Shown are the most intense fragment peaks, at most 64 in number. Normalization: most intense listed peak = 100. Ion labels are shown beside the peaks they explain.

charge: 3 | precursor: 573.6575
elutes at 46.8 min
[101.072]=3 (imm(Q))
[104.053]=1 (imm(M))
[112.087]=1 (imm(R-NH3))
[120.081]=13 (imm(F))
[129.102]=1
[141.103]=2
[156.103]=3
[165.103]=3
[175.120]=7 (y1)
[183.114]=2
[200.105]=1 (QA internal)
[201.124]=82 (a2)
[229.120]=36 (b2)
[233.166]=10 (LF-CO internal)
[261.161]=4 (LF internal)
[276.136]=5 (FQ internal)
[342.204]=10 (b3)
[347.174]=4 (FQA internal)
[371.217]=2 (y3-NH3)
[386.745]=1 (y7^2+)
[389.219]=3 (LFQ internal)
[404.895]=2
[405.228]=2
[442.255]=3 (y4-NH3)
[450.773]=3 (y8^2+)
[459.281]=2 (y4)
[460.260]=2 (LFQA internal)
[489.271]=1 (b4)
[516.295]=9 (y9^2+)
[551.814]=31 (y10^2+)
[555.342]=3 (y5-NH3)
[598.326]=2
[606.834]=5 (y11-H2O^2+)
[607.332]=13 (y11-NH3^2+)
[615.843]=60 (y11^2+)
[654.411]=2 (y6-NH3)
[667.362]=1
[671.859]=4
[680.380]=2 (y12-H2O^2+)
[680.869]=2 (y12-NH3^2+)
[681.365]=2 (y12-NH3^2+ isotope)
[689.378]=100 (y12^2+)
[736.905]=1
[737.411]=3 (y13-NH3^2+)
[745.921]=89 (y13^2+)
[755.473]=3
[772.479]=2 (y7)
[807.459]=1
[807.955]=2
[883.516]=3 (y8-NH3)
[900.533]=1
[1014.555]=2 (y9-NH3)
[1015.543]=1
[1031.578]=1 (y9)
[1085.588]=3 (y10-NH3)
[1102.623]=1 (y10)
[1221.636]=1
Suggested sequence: DILFQAMQTVLAGRR (prob. 99%)
Modified residues: none
Chemical formula: C75H127N23O21S
Theoretical neutral mass: 1717.9298 Da
Intensity explained: 94%
Bond coverage: 9 of 14
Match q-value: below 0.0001
Source protein: DNA-binding response regulator, LuxR family (DVU_2577, Q728M6)
Protein positions: 110-124
Precursor neutral mass: 1717.951 Da
Stretches of unproven order: D1-I2, T9-L11, A12-R14

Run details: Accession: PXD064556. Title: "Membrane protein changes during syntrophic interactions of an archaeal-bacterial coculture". The study's record names Nitratidesulfovibrio vulgaris str. Hildenborough and Methanococcus maripaludis S2. Sample details: material: whole cells; medium: CCMA medium, anaerobic, 37 °C; time: stationary phase. Peptides were generated by digestion with trypsin. MS/MS on Orbitrap Exploris 480, fragmentation by HCD.